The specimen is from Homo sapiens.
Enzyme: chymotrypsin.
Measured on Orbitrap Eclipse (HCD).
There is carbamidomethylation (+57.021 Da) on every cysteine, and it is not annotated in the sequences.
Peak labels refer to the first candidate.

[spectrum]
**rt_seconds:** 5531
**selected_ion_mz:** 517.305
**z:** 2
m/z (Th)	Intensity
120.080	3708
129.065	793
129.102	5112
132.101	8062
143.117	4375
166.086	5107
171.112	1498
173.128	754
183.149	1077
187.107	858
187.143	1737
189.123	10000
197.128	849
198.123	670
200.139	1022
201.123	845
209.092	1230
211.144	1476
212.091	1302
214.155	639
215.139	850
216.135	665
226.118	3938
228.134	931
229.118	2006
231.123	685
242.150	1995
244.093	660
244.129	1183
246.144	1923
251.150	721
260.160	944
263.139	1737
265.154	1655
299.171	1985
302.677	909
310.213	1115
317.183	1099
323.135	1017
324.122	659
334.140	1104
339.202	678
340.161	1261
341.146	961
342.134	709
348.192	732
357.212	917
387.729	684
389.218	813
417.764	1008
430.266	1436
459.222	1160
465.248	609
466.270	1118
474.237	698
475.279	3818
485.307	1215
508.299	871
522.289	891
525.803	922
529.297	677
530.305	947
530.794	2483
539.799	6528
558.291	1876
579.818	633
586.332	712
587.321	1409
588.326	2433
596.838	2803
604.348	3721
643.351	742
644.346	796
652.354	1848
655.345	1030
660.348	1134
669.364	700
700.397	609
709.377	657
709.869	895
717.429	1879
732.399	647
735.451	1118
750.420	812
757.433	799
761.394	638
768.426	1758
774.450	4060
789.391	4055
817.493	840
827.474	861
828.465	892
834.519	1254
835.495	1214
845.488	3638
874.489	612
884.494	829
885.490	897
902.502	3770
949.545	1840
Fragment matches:
132.101 y1
189.123 y2
260.160 y3
317.183 y4
430.266 y5
216.135 b2
604.348 b5
302.677 b5++
717.429 b6
774.450 b7
387.729 b7++
845.488 b8
902.502 b9
171.112 y2-H2O
242.150 y3-H2O
299.171 y4-H2O
198.123 b2-H2O
586.332 b5-H2O
587.321 b5-NH3
700.397 b6-NH3
827.474 b8-H2O
828.465 b8-NH3
884.494 b9-H2O
885.490 b9-NH3
817.493 a8
508.299 prec-H2O++
348.192 internal-SFL
389.218 internal-FLQ
120.080 imm F
Rank 1: KSFLQLGAGL
Confidence: 0.99
Modified residues: none
Monoisotopic mass: 1032.5968 Da
Share of listed intensity explained: 37%
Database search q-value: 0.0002
Precursor neutral mass: 1032.595 Da
Likely interfering peptide: DKLKHLVDEPQNL [z=3] - b2 244.129, y2 246.144, b3 357.212, b4 485.307, b6 735.451, b7 834.519, b8 949.545